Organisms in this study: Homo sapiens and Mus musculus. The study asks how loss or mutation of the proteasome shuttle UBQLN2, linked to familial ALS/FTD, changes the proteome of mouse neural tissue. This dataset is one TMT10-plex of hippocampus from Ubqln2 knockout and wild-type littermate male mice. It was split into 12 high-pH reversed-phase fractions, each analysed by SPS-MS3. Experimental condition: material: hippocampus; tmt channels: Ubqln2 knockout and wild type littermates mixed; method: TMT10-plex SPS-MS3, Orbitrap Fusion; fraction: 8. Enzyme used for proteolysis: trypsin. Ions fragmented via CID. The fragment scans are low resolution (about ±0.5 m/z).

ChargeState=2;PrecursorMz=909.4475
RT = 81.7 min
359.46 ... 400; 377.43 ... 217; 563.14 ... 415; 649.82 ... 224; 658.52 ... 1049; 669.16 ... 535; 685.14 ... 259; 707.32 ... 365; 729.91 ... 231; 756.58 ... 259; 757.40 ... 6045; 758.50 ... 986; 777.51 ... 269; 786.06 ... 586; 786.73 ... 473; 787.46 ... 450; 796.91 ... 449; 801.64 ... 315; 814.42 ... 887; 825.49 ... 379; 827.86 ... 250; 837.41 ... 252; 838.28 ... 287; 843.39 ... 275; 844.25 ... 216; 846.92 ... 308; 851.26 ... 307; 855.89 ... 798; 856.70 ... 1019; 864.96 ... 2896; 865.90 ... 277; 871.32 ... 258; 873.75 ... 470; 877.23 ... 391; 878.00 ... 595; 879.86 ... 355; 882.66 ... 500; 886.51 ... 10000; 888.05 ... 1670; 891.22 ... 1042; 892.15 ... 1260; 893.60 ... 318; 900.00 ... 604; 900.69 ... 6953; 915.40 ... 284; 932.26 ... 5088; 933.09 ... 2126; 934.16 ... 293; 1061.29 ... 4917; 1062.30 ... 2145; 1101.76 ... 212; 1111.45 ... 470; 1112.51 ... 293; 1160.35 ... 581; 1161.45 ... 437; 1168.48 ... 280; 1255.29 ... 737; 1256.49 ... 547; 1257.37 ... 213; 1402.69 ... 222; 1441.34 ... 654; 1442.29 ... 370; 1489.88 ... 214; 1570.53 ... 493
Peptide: [+229.1629]-VSNGAVEPQGSWEGTA - 0.99
Modifications: a TMT 6/10/11-plex tag on the N-terminus; Chemical formula: C75[13C]4H121N20[15N]O28; Monoisotopic mass: 1816.8794 Da; Mass error: +0.6 ppm; Protein match: Protein GPR107 (Gpr107, Q8BUV8); Position in protein: 536-551; Taxon: Mus musculus; Measured neutral mass: 1816.880 Da
Fragment matches: {"y(5)": 563.14, "y(7)": 707.32, "y(9)": 932.26, "y(10)": 1061.29, "y(11)": 1160.35, "b(5)": 658.52, "b(6)": 757.40, "b(7)": 886.51, "b(9)": 1111.45, "b(10)": 1168.48, "b(13)": 1570.53, "prec-H2O^2+": 900.69, "b(6) 13C": 758.50, "y(9) 13C": 933.09, "y(10) 13C": 1062.30, "b(9) 13C": 1112.51, "y(11) 13C": 1161.45}